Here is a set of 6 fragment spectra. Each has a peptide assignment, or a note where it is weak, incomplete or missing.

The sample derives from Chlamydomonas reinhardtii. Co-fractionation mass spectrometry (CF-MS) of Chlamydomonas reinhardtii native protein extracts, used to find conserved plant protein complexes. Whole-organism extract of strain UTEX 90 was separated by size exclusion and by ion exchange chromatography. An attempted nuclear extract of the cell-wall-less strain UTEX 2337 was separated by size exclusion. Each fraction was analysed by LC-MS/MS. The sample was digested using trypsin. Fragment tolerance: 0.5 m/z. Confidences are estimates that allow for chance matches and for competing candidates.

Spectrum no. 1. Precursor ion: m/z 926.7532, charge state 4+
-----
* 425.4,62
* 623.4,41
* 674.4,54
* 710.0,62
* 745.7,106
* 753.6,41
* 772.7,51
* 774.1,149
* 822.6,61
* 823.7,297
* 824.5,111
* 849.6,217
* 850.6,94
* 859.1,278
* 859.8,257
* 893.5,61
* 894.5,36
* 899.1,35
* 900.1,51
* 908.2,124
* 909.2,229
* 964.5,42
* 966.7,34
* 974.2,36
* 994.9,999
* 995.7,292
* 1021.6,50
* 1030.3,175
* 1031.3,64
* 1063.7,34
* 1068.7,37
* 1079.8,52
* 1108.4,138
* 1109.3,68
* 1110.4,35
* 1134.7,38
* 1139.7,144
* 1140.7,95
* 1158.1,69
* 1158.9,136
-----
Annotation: no assignments
Peptide call: unidentified

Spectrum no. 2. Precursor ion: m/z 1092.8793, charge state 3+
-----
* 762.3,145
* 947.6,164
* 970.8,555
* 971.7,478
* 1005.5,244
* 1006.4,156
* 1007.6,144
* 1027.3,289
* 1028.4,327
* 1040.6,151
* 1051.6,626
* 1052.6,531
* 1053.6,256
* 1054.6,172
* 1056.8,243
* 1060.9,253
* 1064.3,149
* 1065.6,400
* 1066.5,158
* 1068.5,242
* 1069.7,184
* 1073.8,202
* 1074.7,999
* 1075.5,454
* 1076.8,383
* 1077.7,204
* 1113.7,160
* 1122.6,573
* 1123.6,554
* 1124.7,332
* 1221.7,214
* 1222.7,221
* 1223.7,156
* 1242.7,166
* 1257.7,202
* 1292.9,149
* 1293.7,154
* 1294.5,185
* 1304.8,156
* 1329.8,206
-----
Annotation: [(947.6, "y8"), (1060.9, "y9 +I"), (1122.6, "y20++"), (1293.7, "b12"), (1073.8, "b20++"), (1242.7, "b24-H2O++"), (1113.7, "y10-H2O or y20-H2O++")]
Peptide call: HVAYTTVFGGLFDGDTGEYDAIATIFNILR [50%]

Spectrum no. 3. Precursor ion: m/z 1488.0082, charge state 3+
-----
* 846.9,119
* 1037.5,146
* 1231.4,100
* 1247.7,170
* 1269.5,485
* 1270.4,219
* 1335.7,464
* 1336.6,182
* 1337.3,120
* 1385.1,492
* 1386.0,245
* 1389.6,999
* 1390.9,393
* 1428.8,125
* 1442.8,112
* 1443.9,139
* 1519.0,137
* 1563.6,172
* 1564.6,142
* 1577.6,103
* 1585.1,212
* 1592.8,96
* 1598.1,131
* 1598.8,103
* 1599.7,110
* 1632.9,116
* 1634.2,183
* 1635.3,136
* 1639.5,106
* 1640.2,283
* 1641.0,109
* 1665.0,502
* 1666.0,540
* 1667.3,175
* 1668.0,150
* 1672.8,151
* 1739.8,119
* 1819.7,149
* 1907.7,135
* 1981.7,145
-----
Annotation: no assignments
Peptide call: none found

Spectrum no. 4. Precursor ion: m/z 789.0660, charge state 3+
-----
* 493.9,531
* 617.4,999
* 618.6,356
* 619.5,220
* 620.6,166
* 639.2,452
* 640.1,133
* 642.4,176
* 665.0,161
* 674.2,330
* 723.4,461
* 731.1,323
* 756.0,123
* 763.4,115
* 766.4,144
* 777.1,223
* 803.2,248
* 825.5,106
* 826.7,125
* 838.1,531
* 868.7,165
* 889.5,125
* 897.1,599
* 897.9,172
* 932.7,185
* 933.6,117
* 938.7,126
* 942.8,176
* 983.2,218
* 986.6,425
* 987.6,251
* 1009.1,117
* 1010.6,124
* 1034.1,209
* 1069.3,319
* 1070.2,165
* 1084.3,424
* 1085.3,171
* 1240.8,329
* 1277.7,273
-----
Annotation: [(639.2, "y12++"), (731.1, "y14++ +PS"), (803.2, "y16++ +GS"), (868.7, "y17++ +M"), (897.1, "y18++ +G"), (932.7, "y19++ +A"), (983.2, "y20++ +T"), (1069.3, "y22++ +AT"), (756.0, "y23+++ +E"), (642.4, "b14++")]
Peptide call: VEATTAGMGSPSPPGHILTLSDAR [90%]
Formula: C100H165N29O35S
Order not shown by the fragments: A3-T4, G9-S10, P11-S12, G15-R24

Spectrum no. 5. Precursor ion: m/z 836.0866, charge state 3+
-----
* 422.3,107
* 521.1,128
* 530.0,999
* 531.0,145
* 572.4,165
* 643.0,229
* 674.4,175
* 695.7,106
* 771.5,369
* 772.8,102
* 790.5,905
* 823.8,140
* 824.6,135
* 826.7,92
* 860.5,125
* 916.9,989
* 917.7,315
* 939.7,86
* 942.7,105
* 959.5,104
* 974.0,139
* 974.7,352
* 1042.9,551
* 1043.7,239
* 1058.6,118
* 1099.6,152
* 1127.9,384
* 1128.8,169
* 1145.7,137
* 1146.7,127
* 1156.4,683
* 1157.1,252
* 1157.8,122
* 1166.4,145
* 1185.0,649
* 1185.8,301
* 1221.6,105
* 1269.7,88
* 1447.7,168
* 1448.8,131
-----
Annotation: no assignments
Peptide call: no reliable match

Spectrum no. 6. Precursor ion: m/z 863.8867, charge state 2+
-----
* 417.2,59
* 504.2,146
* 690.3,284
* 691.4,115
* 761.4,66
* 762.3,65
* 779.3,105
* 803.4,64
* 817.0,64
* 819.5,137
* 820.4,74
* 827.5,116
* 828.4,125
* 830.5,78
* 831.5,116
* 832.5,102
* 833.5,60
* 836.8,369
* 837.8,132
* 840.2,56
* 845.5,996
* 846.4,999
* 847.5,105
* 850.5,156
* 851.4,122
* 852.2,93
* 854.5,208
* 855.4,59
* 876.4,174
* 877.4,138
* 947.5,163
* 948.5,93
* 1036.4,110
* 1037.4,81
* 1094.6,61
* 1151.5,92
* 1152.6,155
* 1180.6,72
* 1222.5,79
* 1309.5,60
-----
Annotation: no assignments
Peptide call: unassigned